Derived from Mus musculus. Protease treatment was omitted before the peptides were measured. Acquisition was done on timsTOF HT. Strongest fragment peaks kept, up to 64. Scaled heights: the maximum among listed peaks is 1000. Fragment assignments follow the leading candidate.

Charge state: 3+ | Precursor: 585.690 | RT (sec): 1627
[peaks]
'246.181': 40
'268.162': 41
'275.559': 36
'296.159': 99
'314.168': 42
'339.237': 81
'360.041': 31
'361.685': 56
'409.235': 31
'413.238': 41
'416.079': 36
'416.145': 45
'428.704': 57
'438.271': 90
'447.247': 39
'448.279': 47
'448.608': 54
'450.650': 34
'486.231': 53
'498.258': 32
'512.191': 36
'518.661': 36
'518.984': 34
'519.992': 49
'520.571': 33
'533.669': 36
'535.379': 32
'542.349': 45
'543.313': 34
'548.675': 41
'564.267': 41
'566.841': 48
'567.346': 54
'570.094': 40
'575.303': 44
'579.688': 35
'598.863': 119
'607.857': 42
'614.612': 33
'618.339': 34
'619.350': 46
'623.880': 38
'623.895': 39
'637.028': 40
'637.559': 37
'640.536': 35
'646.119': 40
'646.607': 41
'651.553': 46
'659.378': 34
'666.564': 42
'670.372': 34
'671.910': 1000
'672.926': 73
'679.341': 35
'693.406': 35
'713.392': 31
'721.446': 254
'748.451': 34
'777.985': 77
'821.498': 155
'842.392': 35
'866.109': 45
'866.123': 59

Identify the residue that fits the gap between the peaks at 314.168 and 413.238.
Gap: 99.070 | Match: valine (V) | Residue mass: 99.068

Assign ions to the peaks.
246.18 is y2; 619.35 is y5; 438.27 is y7^2+; 566.84 is y9^2+; 671.91 is y11^2+; 721.45 is y12^2+; 777.99 is y13^2+; 821.50 is y14^2+; 314.17 is b3; 413.24 is b4; 296.16 is b3-H2O; 579.69 is prec-H2O^3+; 339.24 is internal PLK; 567.35 is y9^2+ 13C

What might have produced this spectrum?
[+42.0106]-ASLVPLKEKKLMEVK
Match probability: 99%